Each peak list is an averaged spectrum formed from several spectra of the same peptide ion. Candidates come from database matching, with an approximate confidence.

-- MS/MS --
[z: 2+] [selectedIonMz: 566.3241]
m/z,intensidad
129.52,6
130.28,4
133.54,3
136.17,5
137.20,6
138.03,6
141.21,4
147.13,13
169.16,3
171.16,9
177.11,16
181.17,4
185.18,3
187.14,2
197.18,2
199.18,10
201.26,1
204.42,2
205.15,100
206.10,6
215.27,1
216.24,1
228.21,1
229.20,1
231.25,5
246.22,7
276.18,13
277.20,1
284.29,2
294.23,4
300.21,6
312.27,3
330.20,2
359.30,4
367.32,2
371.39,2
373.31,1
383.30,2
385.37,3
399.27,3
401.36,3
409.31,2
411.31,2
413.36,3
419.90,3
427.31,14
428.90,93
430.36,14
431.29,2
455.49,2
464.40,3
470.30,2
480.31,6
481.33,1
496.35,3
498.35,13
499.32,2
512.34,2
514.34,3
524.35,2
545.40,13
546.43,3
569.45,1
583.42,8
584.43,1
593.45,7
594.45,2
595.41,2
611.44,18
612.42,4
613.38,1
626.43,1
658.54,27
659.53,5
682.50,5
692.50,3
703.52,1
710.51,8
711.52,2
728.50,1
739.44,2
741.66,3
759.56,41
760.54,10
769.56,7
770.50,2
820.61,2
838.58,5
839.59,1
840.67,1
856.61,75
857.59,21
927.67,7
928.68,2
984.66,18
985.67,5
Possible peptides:
* FGAPTLDALVK [99%]
Mods: none
Chemical formula: C53H86N12O15
Matched intensity: 65%
Bonds covered: 10 of 10
Order not fixed by the main ion series: none
Ion assignments: y1 = 147.13; a2 = 177.11; b2-H2O = 187.14; b2 = 205.15; y2 = 246.22; b3 = 276.18; y3 = 359.30; y4-NH3 = 413.36; y8^2 = 428.90; y4 = 430.36; y4 isotope = 431.29; y5 = 545.40; y5 isotope = 546.43; y6 = 658.54; y6 isotope = 659.53; y7 = 759.56; y7 isotope = 760.54; y8-H2O = 838.58; y8 = 856.61; y8 isotope = 857.59; y9 = 927.67; y9 isotope = 928.68; y10 = 984.66

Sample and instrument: Sample: Zea mays. Method used for fragmentation: HCD. Fragment m/z values are accurate only to about 0.5.